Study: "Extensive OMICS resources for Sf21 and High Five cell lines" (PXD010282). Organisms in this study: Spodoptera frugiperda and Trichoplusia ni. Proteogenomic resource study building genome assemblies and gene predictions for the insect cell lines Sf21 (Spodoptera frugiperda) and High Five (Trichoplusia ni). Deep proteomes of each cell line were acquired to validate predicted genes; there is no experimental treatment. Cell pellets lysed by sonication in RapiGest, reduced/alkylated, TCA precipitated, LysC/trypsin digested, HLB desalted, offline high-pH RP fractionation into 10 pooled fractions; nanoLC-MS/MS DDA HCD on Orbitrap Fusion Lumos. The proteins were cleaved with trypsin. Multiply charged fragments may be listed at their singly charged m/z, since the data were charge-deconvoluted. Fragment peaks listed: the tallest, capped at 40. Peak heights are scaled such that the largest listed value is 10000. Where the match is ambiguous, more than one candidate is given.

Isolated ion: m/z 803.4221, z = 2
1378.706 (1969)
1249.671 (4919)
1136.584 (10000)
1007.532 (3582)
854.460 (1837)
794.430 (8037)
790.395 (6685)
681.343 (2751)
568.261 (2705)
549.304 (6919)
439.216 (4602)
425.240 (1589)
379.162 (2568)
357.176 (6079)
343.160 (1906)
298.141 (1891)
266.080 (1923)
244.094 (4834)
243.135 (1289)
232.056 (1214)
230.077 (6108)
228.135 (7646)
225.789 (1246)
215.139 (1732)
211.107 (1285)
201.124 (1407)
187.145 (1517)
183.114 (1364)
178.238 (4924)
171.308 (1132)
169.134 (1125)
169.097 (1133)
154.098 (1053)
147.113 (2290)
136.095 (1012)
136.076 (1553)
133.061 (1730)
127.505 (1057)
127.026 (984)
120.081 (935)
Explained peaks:
ion	m/z
y9	1136.584
y6	794.430
b2	228.135
b3	357.176
y10	1249.671
internal NE	244.094
y3	439.216
y8	1007.532
y5	681.343
y4	568.261
y1	147.113
y11	1378.706
internal ENV	343.160
internal EL-CO	215.139
Imm-Y	136.076
internal EL	243.135
b2-NH3	211.107
Putative peptide: INELENVLLEYEK
Confidence in the match: very strong
Calculated monoisotopic mass: 1604.8298 Da | Explained intensity: 57% | Backbone bonds with an ion: 9 of 12 | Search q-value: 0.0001 | Order not fixed by the main ion series: I1-N2, N6-V7, Y11-E12